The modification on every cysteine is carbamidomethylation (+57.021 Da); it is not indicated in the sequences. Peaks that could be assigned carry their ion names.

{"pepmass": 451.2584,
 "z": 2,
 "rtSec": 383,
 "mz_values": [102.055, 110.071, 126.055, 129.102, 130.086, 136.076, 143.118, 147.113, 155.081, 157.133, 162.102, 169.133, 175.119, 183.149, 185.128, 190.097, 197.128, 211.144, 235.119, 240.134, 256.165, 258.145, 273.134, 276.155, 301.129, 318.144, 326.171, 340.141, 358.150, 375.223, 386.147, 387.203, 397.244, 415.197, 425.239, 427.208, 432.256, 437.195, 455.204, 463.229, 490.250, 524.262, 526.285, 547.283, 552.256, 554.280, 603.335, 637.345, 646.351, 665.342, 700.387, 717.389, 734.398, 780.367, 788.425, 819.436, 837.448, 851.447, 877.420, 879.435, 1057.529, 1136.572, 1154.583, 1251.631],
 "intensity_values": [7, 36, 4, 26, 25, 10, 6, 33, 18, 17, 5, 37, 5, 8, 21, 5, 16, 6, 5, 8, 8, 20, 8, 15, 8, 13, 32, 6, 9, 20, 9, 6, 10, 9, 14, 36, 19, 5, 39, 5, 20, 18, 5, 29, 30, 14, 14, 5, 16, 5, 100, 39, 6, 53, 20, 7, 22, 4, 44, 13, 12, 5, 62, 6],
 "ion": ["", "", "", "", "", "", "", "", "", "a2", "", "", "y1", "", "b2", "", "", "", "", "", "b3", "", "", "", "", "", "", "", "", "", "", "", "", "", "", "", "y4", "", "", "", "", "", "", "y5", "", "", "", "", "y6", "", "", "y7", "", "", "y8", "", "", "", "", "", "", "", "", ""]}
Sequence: LAAVDVSAR (99%)
Modified residues: none | Theoretical neutral mass: 900.5029 Da | Mass error: -0.7 ppm | Order not fixed by the main ion series: V6-A8

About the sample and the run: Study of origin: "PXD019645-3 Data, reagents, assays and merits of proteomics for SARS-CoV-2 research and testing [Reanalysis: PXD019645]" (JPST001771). The sample: material: cells. Peptides were generated by digestion with trypsin. MS instrument: Orbitrap Fusion Lumos.